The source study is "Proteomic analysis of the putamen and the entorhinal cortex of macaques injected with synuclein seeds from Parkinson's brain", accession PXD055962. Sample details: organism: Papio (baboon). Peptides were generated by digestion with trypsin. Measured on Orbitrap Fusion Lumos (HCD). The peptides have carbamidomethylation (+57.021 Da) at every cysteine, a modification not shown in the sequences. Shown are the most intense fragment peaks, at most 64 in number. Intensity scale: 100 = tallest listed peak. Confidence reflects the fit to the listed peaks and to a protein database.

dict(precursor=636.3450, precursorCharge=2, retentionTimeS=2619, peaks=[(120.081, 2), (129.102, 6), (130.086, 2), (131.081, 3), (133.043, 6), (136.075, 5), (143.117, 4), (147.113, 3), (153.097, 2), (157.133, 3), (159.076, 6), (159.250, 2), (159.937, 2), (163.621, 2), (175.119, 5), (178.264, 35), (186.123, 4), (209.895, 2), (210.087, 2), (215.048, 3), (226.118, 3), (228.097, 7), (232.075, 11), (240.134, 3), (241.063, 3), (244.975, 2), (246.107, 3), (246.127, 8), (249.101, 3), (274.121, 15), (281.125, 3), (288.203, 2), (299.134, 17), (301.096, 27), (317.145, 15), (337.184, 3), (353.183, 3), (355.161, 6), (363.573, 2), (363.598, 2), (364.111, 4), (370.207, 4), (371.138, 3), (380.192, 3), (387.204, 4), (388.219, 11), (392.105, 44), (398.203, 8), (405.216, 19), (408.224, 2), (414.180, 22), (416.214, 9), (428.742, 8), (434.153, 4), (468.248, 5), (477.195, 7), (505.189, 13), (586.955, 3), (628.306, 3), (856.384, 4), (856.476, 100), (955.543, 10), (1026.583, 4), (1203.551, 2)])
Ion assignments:
  147.11 y1
  856.48 y7
  428.74 y7++
  955.54 y8
  1026.58 y9
  159.08 b2
  246.11 b3
  317.15 b4
  416.21 b5
  129.10 y1-H2O
  130.09 y1-NH3
  228.10 b3-H2O
  299.13 b4-H2O
  398.20 b5-H2O
  131.08 a2
  388.22 a5
  355.16 internal PQE
  468.25 internal PQEL
Interpretation: TGSAVPQELLEK - 0.90
PTMs: none; Elemental formula: C55H94N14O20; Cleavages seen: 5 of 11; Source protein: Thimet oligopeptidase (THOP1, A0A0A0MXC1); Stretches of unproven order: T1-G2, P6-E11